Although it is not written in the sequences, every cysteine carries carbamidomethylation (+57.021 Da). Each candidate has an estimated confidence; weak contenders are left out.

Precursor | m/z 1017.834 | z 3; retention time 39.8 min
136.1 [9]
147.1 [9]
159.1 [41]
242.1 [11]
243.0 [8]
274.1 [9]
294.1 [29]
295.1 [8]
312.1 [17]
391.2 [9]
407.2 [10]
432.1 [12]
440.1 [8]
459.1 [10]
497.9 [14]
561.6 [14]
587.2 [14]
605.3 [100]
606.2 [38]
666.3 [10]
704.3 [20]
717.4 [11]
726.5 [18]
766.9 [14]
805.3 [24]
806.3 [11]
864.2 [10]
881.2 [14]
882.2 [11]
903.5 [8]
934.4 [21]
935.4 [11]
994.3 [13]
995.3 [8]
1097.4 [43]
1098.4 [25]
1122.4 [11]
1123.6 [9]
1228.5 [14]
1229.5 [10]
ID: LYNQM(+15.99)SQIQLDTVSWMYETVPTLFK
Match probability: 0.99
Close rivals: none close
Theoretical neutral mass: 3050.4769 Da
Protein match: Integrator complex subunit 1 (IntS1, Q9W1C5)
Protein's organism: Drosophila melanogaster
Precursor neutral mass: 3050.480 Da
Order taken from the database: L1-N3, Q4-M5, S6-Q7, L10-T12, V13-W15, P21-T22
Ions assigned:
y1 147.1
y2 294.1
y3 407.2
y5 605.3
y6 704.3
y7 805.3
y8 934.4
y9 1097.4
y10 1228.5
b3 391.2
b5 666.3
b7 881.2
b8 994.3
b9 1122.4
b12^2 726.5
y5-H2O 587.2
b7-NH3 864.2
b12-H2O^2 717.4
b13-H2O^2 766.9
b15-H2O^2 903.5
Y immonium 136.1
W immonium 159.1
y5+i 606.2
y7+i 806.3
y8+i 935.4
b8+i 995.3
y9+i 1098.4
b9+i 1123.6
y10+i 1229.5

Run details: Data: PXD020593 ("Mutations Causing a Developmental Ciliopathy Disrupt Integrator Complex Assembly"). The study's record names Drosophila melanogaster and Homo sapiens. Digestion of the proteins employed trypsin. Source instrument: Orbitrap Fusion. Fragments were measured at unit resolution, so match them within 0.5 m/z.